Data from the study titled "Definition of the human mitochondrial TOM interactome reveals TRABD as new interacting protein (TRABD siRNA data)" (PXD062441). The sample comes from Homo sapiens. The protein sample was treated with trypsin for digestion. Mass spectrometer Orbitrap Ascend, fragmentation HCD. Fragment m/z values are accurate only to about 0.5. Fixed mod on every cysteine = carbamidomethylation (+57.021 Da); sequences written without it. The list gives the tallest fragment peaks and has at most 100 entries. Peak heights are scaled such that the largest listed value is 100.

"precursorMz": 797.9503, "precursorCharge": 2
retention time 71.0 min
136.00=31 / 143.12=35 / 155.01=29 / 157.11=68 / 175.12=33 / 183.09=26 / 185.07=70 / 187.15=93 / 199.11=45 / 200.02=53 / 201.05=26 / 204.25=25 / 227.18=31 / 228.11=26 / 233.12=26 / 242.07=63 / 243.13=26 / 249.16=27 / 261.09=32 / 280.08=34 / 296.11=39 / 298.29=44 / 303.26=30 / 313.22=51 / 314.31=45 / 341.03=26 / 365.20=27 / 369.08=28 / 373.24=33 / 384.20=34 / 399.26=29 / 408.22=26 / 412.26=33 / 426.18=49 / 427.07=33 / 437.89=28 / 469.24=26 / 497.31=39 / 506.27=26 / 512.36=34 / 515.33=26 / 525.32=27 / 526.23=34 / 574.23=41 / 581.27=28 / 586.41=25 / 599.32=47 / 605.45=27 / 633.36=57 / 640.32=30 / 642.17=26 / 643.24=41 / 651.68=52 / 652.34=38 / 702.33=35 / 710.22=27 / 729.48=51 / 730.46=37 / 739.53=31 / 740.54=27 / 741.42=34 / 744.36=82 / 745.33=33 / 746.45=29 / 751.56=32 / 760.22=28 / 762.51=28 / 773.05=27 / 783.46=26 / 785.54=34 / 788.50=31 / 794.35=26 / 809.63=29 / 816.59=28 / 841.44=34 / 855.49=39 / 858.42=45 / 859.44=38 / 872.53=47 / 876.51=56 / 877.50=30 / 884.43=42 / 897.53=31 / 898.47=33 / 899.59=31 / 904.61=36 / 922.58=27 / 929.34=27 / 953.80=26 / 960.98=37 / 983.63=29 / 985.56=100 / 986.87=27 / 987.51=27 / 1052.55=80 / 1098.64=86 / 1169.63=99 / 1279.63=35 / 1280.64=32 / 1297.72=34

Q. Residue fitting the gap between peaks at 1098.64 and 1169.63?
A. Between the peaks lies a gap of 70.99, matching alanine (A), for which the residue mass is 71.04.

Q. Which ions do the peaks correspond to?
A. y1 155.01, a2 157.11, b2 185.07, b3 298.29, y3 399.26, b4-H2O 408.22, b4 426.18, a5 469.24, b5 497.31, y5 643.24, y6 744.36, y6 isotope 745.33, y13++ 762.51, y7 872.53, y8 985.56, y9 1098.64, y10 1169.63, y11 1297.72

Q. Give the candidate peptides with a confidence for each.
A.
1. ALLQAILQTEDMLK(+8.01) (firm, 99%)

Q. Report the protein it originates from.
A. Desmoplakin (DSP, P15924), residues 772 to 785.